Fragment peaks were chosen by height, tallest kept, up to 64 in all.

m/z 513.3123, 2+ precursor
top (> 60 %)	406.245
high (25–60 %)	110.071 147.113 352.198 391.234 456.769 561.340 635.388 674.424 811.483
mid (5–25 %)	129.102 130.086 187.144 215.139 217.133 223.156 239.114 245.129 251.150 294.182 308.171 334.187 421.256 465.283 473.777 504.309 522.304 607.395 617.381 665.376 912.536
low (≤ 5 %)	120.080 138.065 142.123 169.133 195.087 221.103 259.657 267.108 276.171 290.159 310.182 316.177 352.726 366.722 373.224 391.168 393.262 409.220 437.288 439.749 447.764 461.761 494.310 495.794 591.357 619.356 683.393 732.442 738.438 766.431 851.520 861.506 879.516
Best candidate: LTHLGLPFK (confident, 99%)
Modifications: none
Elemental formula: C50H80N12O11
Cleavages seen: 8 of 8
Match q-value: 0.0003
Cleavage: one end was not made by the enzyme
Order not fixed by the main ion series: none
Assignments:
  147.113 y1
  294.182 y2
  391.234 y3
  561.340 y5
  674.424 y6
  811.483 y7
  406.245 y7²⁺
  912.536 y8
  456.769 y8²⁺
  215.139 b2
  352.198 b3
  465.283 b4
  522.304 b5
  635.388 b6
  732.442 b7
  366.722 b7²⁺
  879.516 b8
  129.102 y1-H2O
  130.086 y1-NH3
  276.171 y2-H2O
  373.224 y3-H2O
  447.764 y8-H2O²⁺
  334.187 b3-H2O
  617.381 b6-H2O
  861.506 b8-H2O
  187.144 a2
  437.288 a4
  494.310 a5
  607.395 a6
  851.520 a8
  217.133 int(PF-CO)
  221.103 int(TH-H2O)
  223.156 int(HL-CO)
  239.114 int(TH)
  245.129 int(PF)
  251.150 int(HL)
  308.171 int(HLG)
  409.220 int(THLG)
  421.256 int(HLGL)
  110.071 imm. H
  120.080 imm. F

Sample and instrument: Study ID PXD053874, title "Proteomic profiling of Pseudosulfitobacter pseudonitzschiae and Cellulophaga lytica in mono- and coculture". The study covers Cellulophaga lytica and Pseudosulfitobacter pseudonitzschiae. The sample: material: cells from agar colonies; medium: RMAR agar (1.2% agar). Protein cleavage by trypsin. The fragmentation method was HCD, and the measurements were made on Orbitrap Exploris 480.